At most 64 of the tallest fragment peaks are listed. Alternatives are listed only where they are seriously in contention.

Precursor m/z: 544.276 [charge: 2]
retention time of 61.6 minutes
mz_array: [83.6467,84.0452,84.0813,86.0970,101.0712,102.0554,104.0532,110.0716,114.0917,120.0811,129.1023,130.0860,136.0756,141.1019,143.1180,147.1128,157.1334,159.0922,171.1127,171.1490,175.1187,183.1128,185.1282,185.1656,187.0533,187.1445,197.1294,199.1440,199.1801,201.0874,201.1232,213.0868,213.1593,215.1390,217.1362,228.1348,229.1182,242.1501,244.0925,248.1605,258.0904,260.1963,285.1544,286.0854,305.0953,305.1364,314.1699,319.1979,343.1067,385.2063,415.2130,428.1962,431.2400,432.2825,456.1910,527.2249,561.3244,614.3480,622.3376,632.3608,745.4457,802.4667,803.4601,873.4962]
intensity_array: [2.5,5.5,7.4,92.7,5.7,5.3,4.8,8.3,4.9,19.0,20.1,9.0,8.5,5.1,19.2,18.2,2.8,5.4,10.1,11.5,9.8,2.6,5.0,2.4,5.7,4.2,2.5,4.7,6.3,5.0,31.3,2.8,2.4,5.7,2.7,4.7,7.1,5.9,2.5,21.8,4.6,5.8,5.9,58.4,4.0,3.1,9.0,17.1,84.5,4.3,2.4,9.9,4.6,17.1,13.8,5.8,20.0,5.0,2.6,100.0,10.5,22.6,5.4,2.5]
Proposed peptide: C[+39.9949]AAGLAELATK
ID confidence: likely
Fragment assignments:
84.0452 Imm-E-H2O
84.0813 Imm-K-NH3
86.0970 Imm-L/I
102.0554 Imm-E
129.1023 y1-H2O
130.0860 y1-NH3
143.1180 int GL-CO
147.1128 y1
157.1334 int LA-CO
171.1127 int GL
185.1282 int LA
187.0533 a2
201.0874 int AE
242.1501 int AGL
248.1605 y2
258.0904 a3
286.0854 b3
314.1699 int LAE
319.1979 y3
343.1067 b4
385.2063 int AELA
428.1962 a5
432.2825 y4
456.1910 b5
527.2249 b6
561.3244 y5
614.3480 y6-H2O
632.3608 y6
745.4457 y7
802.4667 y8
873.4962 y9

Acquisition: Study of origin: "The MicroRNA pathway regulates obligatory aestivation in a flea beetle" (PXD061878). The sample was taken from Psylliodes chrysocephalus. Conditions of this sample: material: whole body, adult females (pool of 4). Proteolysis: trypsin. MS2 spectra: HCD, acquired on Q Exactive.